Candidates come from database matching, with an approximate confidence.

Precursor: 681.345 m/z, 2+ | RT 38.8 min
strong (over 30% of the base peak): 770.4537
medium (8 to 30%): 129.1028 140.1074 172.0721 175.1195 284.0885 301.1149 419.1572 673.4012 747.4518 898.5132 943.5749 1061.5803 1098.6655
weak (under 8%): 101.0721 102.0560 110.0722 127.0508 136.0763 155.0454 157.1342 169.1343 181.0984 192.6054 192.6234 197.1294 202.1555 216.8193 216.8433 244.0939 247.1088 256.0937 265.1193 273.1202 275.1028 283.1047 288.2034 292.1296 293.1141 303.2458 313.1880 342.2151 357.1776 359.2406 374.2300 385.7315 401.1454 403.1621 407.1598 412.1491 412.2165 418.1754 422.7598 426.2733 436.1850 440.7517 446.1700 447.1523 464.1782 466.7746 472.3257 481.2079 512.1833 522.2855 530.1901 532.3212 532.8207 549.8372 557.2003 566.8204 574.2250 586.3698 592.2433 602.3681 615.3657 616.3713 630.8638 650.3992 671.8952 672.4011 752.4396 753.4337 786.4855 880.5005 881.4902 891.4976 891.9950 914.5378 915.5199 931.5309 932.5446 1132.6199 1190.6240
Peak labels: 175.12 (y1) | 359.24 (y2) | 472.33 (y3) | 586.37 (y4) | 673.40 (y5) | 770.45 (y6) | 385.73 (y6++) | 898.51 (y7) | 1061.58 (y8) | 1190.62 (y9) | 172.07 (b2) | 301.11 (b3) | 464.18 (b4) | 592.24 (b5) | 342.22 (y2-NH3) | 752.44 (y6-H2O) | 753.43 (y6-NH3) | 880.50 (y7-H2O) | 881.49 (y7-NH3) | 440.75 (y7-H2O++) | 522.29 (y8-H2O++) | 155.05 (b2-NH3) | 283.10 (b3-H2O) | 284.09 (b3-NH3) | 446.17 (b4-H2O) | 447.15 (b4-NH3) | 574.23 (b5-H2O) | 273.12 (a3) | 436.19 (a4) | 244.09 (NE internal) | 265.12 (EY-CO internal) | 275.10 (EY-H2O internal) | 292.13 (YQ internal) | 293.11 (EY internal) | 407.16 (NEY internal) | 101.07 (imm. Q) | 102.06 (imm. E) | 136.08 (imm. Y)
Putative IDs:
- GNEYQPSNIK(+56.03)R [probable, 90%]
Mods: propionylation on K10; Monoisotopic mass: 1360.6735 Da; Backbone bonds with an ion: 9 of 10; From protein: Large ribosomal subunit protein bL34m (MRPL34, Q9BQ48); Residues whose order the peaks leave open: G1-N2

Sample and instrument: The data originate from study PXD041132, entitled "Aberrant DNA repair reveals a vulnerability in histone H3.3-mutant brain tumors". The sample was obtained from Homo sapiens. The sample: strain: U2OS; material: cells (histone gel bands from total extract). Proteolytic enzyme: trypsin. The instrument in this experiment was Q Exactive HF; ions were fragmented by HCD.